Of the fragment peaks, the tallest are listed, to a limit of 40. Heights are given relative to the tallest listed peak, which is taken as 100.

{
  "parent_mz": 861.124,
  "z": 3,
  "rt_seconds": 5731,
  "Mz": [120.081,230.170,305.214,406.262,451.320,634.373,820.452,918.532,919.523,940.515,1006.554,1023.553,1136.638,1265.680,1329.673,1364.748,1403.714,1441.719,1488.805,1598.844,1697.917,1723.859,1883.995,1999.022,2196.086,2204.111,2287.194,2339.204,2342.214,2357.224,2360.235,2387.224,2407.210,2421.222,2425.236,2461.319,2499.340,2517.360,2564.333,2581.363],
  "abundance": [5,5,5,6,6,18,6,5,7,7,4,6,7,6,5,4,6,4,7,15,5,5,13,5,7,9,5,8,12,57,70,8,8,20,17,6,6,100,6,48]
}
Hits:
1. (tmtpro)-TIDWVSFVEIM(ox)PQNQK(tmtpro) with a sodium ion in place of a proton (+21.982 Da) (unlocalised) (prob. 0.40)
Measured neutral mass: 2580.350 Da
Fragment annotation: prec (2581.36), b3 (634.37), y11-CH4SO (1598.84), y13-CH4SO (1884.00), b5 (919.52), b9 (1403.71), b1 (406.26), b4 (820.45), y1 (451.32), y8-CH4SO (1265.68), y14-CH4SO (1999.02), y5 (918.53), y12-CH4SO (1697.92), tag ion (305.21), imm(F) (120.08), y8 (1329.67), y9-CH4SO (1364.75), b6 (1006.55)

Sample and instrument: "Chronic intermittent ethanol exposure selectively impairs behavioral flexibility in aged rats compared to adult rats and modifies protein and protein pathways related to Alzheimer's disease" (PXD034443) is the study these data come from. The sample was taken from Rattus norvegicus. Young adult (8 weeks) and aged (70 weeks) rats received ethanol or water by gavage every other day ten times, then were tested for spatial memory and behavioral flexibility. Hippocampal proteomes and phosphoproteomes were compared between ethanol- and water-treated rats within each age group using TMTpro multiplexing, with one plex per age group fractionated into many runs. The sample: material: hippocampus; time: aged (70 weeks old at start); tmt mix: ethanol gavage and water gavage rats; fraction: 10. Protease used: trypsin. The peptides were measured on Q Exactive HF.